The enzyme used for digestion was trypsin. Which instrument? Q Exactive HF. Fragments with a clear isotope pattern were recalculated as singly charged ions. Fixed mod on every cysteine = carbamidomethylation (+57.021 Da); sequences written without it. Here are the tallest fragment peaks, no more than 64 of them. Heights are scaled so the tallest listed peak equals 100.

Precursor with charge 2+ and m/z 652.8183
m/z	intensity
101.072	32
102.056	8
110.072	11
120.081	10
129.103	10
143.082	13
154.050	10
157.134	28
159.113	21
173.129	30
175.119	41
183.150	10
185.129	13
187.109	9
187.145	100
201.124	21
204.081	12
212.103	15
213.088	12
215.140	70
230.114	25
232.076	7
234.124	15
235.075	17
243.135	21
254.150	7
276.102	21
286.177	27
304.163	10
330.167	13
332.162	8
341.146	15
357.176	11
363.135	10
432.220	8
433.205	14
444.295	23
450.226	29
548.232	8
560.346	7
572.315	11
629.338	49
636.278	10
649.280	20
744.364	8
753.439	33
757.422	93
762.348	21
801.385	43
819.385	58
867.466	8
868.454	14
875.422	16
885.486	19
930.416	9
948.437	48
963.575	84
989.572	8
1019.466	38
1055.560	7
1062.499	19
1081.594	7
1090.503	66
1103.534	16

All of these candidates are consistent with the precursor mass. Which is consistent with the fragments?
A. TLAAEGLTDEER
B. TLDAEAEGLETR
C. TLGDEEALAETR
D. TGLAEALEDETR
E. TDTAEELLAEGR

Option A.

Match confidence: confident, 99%
Ions assigned:
187.145,a2
215.140,b2
1090.503,y10
819.385,y7
948.437,y8
175.119,y1
1019.466,y9
157.134,int(LA-CO)
286.177,b3
649.280,y5
433.205,y3
185.129,int(LA)
143.082,int(AA)
330.167,int(LTD)
304.163,y2
930.416,y8-H2O
102.056,Imm-E
548.232,y4